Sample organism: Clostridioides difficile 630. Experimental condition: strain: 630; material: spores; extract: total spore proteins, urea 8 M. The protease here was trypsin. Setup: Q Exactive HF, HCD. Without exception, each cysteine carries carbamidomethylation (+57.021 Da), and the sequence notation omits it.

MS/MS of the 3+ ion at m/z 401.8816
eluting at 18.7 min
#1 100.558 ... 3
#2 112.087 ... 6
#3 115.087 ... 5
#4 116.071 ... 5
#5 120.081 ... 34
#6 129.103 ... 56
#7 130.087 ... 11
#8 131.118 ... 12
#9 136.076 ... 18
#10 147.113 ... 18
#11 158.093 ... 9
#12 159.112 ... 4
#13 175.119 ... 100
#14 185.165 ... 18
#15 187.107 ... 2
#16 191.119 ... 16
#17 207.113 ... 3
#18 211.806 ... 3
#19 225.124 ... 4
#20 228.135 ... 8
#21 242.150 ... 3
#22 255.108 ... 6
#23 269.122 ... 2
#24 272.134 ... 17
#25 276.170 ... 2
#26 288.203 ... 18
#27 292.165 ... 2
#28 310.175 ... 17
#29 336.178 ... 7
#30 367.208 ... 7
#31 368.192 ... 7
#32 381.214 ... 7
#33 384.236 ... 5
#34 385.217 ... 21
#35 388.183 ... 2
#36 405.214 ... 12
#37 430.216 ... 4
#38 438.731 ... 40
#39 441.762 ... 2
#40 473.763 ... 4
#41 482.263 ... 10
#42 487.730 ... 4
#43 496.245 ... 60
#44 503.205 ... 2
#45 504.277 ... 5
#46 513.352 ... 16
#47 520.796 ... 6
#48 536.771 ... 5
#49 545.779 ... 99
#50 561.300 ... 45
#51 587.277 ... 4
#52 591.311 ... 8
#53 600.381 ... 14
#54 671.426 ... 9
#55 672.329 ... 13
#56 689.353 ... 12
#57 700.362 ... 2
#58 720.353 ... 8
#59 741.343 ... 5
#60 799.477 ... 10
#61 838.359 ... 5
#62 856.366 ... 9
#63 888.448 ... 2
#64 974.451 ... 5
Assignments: y1 (175.12) | y3 (405.21) | y4 (504.28) | y5 (591.31) | y6 (720.35) | y7^2 (438.73) | y8^2 (496.25) | y9^2 (545.78) | b6 (700.36) | y1-NH3 (158.09) | y3-NH3 (388.18) | y7-NH3^2 (430.22) | y8-NH3 (974.45) | y8-NH3^2 (487.73) | y9-H2O^2 (536.77) | b3-H2O (310.18) | a2 (185.17) | internal SV-CO (159.11) | internal SV (187.11) | internal DR (272.13) | imm. R-NH3 (112.09)
First choice: IVDRESVTER (confident, 99%)
Molecular formula: C49H86N16O19
Precursor error: -2.1 ppm
Cleavages seen: 8 of 9
Source protein: Transcriptional regulator, LacI family (ccpA, Q18AR8)
Organism: Clostridioides difficile